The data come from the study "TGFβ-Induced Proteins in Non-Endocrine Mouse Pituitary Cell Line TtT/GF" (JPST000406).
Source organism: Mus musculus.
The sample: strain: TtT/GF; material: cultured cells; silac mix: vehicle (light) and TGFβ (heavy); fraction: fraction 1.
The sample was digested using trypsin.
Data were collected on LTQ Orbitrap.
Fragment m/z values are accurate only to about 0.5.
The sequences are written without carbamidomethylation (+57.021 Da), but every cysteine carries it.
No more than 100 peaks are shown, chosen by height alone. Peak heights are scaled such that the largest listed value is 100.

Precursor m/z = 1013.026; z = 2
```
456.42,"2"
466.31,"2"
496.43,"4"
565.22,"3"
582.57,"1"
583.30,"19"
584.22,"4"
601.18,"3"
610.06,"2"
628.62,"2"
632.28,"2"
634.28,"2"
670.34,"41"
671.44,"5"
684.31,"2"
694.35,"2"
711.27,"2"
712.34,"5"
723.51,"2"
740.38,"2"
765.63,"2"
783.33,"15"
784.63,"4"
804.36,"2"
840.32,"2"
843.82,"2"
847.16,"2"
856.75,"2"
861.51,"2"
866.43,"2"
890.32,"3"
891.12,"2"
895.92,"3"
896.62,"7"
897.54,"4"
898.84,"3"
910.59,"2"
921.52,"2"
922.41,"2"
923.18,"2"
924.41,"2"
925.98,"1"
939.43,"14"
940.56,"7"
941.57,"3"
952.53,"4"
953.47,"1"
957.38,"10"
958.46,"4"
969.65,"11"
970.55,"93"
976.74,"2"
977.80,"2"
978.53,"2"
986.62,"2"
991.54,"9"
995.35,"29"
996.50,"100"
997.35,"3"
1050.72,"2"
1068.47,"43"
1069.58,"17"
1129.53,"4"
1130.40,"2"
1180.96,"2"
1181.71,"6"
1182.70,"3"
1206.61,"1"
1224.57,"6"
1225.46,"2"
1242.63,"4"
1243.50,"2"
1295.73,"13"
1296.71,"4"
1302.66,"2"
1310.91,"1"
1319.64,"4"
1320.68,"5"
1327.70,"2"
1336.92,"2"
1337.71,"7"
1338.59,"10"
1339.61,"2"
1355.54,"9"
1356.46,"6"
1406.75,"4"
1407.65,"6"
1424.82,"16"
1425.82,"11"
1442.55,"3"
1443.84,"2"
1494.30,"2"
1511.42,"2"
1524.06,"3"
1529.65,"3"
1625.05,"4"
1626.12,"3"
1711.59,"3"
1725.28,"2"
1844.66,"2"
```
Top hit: VETATVENIGDLLSSSIDR[+6.0201]
Confidence: very strong
Close rivals: none close
Modifications: a heavy SILAC label on R19
Formula: C78[13C]6H143N23O34
Theoretical neutral mass: 2024.0369 Da
Intensity explained: 60%
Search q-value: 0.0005
What each peak is: 496.43 (y4), 670.34 (y6), 783.33 (y7), 896.62 (y8), 1068.47 (y10), 1181.71 (y11), 1295.73 (y12), 1424.82 (y13), 601.18 (b6), 957.38 (b9), 1129.53 (b11), 1242.63 (b12), 1355.54 (b13), 1442.55 (b14), 1529.65 (b15), 565.22 (y5-H2O), 1406.75 (y13-H2O), 1407.65 (y13-NH3), 712.34 (b7-H2O), 939.43 (b9-H2O), 996.50 (b10-H2O), 1224.57 (b12-H2O), 1337.71 (b13-H2O), 1338.59 (b13-NH3), 583.30 (y5 or b6-H2O), 671.44 (y6 M+1), 897.54 (y8 M+1), 958.46 (b9 M+1), 1069.58 (y10 M+1), 1130.40 (b11 M+1), 1182.70 (y11 M+1), 1225.46 (b12-H2O M+1), 1243.50 (b12 M+1), 1296.71 (y12 M+1), 1339.61 (b13-NH3 M+1), 1356.46 (b13 M+1), 1425.82 (y13 M+1)